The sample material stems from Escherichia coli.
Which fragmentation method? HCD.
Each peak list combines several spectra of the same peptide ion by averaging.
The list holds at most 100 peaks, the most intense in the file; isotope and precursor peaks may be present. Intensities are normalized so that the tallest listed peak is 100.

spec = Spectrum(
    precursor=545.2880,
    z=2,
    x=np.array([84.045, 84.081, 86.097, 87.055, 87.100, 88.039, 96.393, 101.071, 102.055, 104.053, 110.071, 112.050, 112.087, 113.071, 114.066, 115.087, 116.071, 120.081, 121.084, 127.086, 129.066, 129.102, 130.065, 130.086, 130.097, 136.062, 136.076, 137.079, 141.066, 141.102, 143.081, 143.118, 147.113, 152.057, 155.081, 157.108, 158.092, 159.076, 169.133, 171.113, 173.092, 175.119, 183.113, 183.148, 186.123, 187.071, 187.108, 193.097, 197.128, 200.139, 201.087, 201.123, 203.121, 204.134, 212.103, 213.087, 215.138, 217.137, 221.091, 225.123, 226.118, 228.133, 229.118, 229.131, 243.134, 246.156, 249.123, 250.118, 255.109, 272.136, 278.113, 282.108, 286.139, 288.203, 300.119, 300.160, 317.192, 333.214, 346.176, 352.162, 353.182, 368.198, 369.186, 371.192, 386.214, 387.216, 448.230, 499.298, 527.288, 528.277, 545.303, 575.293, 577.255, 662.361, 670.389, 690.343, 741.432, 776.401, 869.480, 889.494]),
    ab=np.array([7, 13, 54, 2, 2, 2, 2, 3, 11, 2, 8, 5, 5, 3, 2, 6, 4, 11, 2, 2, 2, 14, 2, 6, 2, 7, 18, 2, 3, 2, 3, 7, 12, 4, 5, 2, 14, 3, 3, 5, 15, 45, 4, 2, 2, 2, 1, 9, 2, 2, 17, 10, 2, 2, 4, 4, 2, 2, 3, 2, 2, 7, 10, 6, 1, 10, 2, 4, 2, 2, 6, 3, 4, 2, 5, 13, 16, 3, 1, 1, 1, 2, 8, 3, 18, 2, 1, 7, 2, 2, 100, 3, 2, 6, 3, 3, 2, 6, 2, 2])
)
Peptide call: AELNYIPNR - 99%
Modified residues: none | Molecular formula: C48H76N14O15 | Explained intensity: 37% | Order not shown by the fragments: A1-E2, P7-N8
Fragment matches: E-H2O immonium (84.045), L/I immonium (86.097), N immonium (87.055), L/I immonium M+1 (87.100), E immonium (102.055), R-NH3 immonium (112.087), Y immonium (136.076), Y immonium M+1 (137.079), y1-H2O+ (157.108), y1-NH3+ (158.092), a2+ (173.092), y1+ (175.119), b2+ (201.087), y2-NH3+ (272.136), y3-H2O+ (368.198), y3-NH3+ (369.186), y3+ (386.214), y3+ M+1 (387.216), y4+ (499.298), y5+ (662.361), y6+ (776.401), y7+ (889.494)